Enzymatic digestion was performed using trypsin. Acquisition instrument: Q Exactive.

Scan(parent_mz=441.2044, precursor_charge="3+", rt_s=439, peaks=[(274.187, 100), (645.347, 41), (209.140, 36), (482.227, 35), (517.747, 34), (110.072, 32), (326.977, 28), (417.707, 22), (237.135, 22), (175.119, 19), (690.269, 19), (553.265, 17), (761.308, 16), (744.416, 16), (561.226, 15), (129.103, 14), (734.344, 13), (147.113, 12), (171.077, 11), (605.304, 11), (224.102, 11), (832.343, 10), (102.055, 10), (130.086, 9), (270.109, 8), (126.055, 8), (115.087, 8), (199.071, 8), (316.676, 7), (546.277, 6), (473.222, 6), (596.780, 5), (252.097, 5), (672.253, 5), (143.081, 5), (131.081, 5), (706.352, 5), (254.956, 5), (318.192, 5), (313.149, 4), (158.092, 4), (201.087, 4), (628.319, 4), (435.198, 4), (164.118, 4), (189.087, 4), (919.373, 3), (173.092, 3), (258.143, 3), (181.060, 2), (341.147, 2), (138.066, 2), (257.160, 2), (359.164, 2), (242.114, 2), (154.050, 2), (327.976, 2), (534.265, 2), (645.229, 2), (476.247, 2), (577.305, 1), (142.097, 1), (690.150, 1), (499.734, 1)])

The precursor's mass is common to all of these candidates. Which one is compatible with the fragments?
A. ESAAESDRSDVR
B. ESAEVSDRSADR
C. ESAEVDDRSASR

Result: A, ESAAESDRSDVR. Compare the matched b and y ions: 9 for A, 4 for B and 4 for C.

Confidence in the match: near certain, 99%
Assignments:
- 102.055: a1
- 115.087: int(AA-CO)
- 143.081: int(AA)
- 158.092: y1-NH3
- 173.092: int(AE-CO)
- 175.119: y1
- 189.087: a2
- 199.071: b2-H2O
- 201.087: int(AE)
- 257.160: y2-NH3
- 270.109: b3-H2O
- 274.187: y2
- 316.676: y5++
- 341.147: b4-H2O
- 417.707: y7++
- 435.198: precursor-H2O+++
- 473.222: y8-H2O++
- 476.247: y4
- 482.227: y8++
- 517.747: y9++
- 553.265: y10++
- 596.780: y11++
- 672.253: b7-H2O